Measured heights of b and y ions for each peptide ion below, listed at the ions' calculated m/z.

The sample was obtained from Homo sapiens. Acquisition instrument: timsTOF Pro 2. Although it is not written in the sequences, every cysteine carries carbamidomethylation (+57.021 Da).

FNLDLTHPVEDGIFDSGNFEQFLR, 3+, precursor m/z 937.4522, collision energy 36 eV
1451.717,0.339 <b_13>
1359.633,0.177 <y_11>
1338.632,0.161 <b_12>
1161.063,0.161 <y_20²⁺>
1124.513,0.677 <b_20²⁺>
1097.537,0.742 <y_9>
1010.505,0.355 <y_8>
857.410,0.468 <b_15²⁺>
841.420,0.355 <b_7>
839.441,0.339 <y_6>
726.362,0.371 <b_13²⁺>
692.373,0.436 <y_5>
669.820,0.774 <b_12²⁺>
563.330,0.161 <y_4>
549.272,1.000 <y_9²⁺>
435.271,0.177 <y_3>
288.203,0.791 <y_2>

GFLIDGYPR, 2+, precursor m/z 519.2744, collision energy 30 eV
833.452,0.492 <y_7>
720.367,0.484 <y_6>
607.283,0.443 <y_5>
492.257,1.000 <y_4>
431.265,0.082 <b_4>
318.181,0.287 <b_3>
272.172,0.271 <y_2>
205.097,0.180 <b_2>

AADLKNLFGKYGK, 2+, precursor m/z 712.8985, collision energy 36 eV
1221.663,0.480 <b_11>
1058.599,0.442 <b_10>
1054.604,0.143 <y_9>
930.504,0.714 <b_9>
926.509,1.000 <y_8>
873.483,0.130 <b_8>
699.382,0.442 <y_6>
552.314,0.351 <y_5>
499.287,0.455 <b_5>
367.198,0.403 <y_3>
258.108,0.714 <b_3>

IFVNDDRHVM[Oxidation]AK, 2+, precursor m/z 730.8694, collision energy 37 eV
1243.589,0.634 <b_10>
1200.579,0.585 <y_10>
1101.511,0.708 <y_9>
1096.553,0.561 <b_9>
997.485,0.268 <b_8>
860.426,0.268 <b_7>
757.414,1.000 <y_6>
474.271,0.244 <b_4>
464.254,0.805 <y_4>
365.185,0.878 <y_3>
360.228,0.854 <b_3>
261.160,0.244 <b_2>

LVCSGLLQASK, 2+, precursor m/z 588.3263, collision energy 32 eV
1062.561,0.104 <y_10>
963.493,1.000 <y_9>
803.462,0.562 <y_8>
743.412,0.115 <b_7>
716.430,0.521 <y_7>
659.409,0.115 <y_6>
546.325,0.667 <y_5>
433.241,0.396 <y_4>
305.182,0.333 <y_3>
234.145,0.854 <y_2>

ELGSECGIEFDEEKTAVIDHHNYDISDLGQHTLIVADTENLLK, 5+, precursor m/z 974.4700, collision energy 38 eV
1651.901,0.123 <y_15>
1552.675,0.741 <b_27²⁺>
1373.693,0.271 <y_24²⁺>
1329.762,0.271 <y_12>
1236.635,1.000 <y_22²⁺>
1228.715,0.161 <y_11>
1115.631,0.259 <y_10>
1098.081,0.296 <y_20²⁺>
1061.978,0.259 <b_19²⁺>
1004.464,0.457 <b_18²⁺>
1002.547,0.469 <y_9>
903.478,0.580 <y_8>
882.996,0.481 <y_16²⁺>
832.441,0.296 <y_7>
826.454,0.333 <y_15²⁺>
797.944,0.395 <y_14²⁺>
733.282,0.321 <b_7>
717.414,0.580 <y_6>
516.230,0.457 <b_5>
501.777,0.296 <y_9²⁺>
487.324,0.506 <y_4>
452.243,0.296 <y_8²⁺>
243.134,0.148 <b_2>